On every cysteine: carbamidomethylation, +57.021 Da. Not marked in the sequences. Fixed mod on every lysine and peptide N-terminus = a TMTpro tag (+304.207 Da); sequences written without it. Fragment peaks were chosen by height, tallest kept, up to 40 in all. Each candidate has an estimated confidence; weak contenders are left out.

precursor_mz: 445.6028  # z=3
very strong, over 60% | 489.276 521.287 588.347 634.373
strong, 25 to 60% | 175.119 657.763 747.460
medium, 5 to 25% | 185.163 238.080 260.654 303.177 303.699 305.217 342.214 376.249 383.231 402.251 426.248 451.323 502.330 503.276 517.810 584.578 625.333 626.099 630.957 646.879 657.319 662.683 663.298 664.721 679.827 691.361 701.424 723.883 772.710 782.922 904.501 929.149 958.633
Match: ESLLVSVQR 0.99
PTMs: only the fixed ones
Molecular formula: C52[13C]7H104N14[15N]2O18
Precursor error: -1.8 ppm
Explained intensity: 56%
Protein match: Nuclear distribution protein nudE-like 1 (NDEL1, Q9GZM8)
Residues: 161-169
Precursor neutral mass: 1333.787 Da
Order not fixed by the main ion series: E1-S2
Fragment annotation: y1+ (175.119), y2+ (303.177), whole tag (305.217), y6-H2O++ (342.214), y3+ (402.251), y4+ (489.276), b2-H2O+ (503.276), b2+ (521.287), y5+ (588.347), b3+ (634.373), y6+ (701.424), b4+ (747.460)

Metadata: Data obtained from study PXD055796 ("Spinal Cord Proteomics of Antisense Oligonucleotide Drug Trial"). The sample analysed here came from Homo sapiens. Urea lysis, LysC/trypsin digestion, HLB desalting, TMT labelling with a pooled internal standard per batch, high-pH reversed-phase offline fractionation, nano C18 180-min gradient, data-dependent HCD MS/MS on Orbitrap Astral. The sample: run type: fraction series; material: spinal cord tissue; extract: high-pH reversed-phase peptide fraction; fraction: 86. Digestion: trypsin. Which instrument and fragmentation? Orbitrap Astral and HCD.